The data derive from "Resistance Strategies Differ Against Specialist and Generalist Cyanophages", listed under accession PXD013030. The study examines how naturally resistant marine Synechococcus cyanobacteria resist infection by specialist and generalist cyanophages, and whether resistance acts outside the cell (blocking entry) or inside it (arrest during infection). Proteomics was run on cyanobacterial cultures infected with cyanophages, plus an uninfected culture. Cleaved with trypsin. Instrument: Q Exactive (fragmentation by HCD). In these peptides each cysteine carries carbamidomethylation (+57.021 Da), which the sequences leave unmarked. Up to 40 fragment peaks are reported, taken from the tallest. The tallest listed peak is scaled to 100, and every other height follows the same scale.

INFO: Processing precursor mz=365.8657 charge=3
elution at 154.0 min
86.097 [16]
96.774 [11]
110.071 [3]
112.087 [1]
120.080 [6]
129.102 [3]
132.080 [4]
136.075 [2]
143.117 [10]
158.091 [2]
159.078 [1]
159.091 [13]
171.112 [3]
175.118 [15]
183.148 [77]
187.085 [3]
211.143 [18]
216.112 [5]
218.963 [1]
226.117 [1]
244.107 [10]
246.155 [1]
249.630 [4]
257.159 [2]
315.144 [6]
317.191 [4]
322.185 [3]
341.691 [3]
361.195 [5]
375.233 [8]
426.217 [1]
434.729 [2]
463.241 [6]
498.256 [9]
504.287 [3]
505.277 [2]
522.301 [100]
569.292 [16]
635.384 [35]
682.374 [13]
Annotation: 175.118 is y(1) +R, 361.195 is y(2) +W, 498.256 is y(3) +H, 249.630 is y(3)^2, 569.292 is y(4) +A, 682.374 is y(5) +L, 341.691 is y(5)^2, 434.729 is y(6)^2 +W, 463.241 is y(7)^2 +G, 171.112 is b(2) +VA, 158.091 is y(1)-17, 426.217 is y(6)-17^2, 143.117 is a(2), 315.144 is int(AGW), 322.185 is int(LAH), 86.097 is imm L/I, 110.071 is imm H, 112.087 is imm R-17, 159.091 is imm W
What it could be: {"VAGWLAHWR": "99%"}
Modified residues: none | Molecular formula: C53H74N16O10 | Theoretical neutral mass: 1094.5774 Da | Precursor mass error: -1.9 ppm | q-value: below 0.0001 | Precursor neutral mass: 1094.575 Da | Order taken from the database: V1-A2